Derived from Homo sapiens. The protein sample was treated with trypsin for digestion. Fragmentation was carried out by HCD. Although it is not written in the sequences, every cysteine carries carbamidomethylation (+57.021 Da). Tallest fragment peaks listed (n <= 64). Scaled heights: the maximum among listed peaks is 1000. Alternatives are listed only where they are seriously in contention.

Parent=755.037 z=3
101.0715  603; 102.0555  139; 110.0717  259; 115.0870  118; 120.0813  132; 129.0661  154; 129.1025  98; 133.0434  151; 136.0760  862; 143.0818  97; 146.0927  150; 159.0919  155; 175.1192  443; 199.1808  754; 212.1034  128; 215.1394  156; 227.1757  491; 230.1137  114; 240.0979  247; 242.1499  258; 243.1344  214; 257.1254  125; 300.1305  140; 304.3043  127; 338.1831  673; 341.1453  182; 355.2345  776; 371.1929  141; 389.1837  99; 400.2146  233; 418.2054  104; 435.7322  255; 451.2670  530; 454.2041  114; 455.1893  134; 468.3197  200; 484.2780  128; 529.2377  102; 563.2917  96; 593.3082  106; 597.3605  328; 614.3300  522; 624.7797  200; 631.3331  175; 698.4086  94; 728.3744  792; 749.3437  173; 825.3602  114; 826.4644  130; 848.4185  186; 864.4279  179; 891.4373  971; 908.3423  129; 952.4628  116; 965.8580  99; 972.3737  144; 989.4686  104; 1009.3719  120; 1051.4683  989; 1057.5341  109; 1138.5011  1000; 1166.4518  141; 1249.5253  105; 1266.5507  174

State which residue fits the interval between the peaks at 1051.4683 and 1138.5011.
Observed 87.0328, residue mass 87.0320, matched to serine (S).

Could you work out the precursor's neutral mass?
2262.089 Da, the result of (m/z minus 1.00728) times 3.

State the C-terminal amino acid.
Arginine, symbol R.

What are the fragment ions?
y1 +R	175.1192
y2 +Y	338.1831
y3 +L	451.2670
y4 +Y	614.3300
y5 +N	728.3744
y6 +Y	891.4373
y7 +C	1051.4683
y8 +S	1138.5011
y9 +Q	1266.5507
b2 +LL	227.1757
b3 +Q	355.2345
b4 +L	468.3197
b5 +E	597.3605
b6 +T	698.4086
b7 +Q	826.4644
y9-17	1249.5253
y9-18^2	624.7797
y13-17^2	825.3602
a2	199.1808
internal TQ-18	212.1034
internal LE-28	215.1394
internal TQ	230.1137
internal LQ	242.1499
internal LE	243.1344
internal QGN	300.1305
internal QLE	371.1929
internal LQLE	484.2780
Q immonium	101.0715
E immonium	102.0555
C(cam) immonium	133.0434
Y immonium	136.0760

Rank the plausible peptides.
LLQLETQGNQSCYNYLYR 99%